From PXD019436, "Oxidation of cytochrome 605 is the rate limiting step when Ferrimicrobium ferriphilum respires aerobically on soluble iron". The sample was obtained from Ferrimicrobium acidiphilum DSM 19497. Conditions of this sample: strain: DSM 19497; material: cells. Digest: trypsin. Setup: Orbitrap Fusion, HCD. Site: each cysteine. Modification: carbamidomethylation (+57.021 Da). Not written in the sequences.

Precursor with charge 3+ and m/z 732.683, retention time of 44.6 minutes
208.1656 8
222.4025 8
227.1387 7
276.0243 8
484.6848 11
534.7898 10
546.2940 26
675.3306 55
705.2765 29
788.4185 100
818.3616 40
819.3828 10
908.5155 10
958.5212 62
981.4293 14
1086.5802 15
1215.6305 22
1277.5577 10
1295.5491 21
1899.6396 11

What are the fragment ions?
788.4185 y6
958.5212 y8
675.3306 y5
818.3616 b7
705.2765 b6
546.2940 y4
1215.6305 y10
1295.5491 b11
1086.5802 y9
981.4293 b8
534.7898 y9-H2O++
1277.5577 b11-H2O

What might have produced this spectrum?
1. VDDPDYLYEQGILEELER 99%

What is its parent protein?
tRNA threonylcarbamoyladenosine biosynthesis protein TsaE (tsaE, A0A0D8FX79), residues 82 to 99.

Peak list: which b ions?
b6, b7, b8 and b11.

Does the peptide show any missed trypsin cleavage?
No missed cleavages.

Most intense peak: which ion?
The ion at m/z 788.4185 is y6, corresponding to the last 6 residues (LEELER), charge 1+.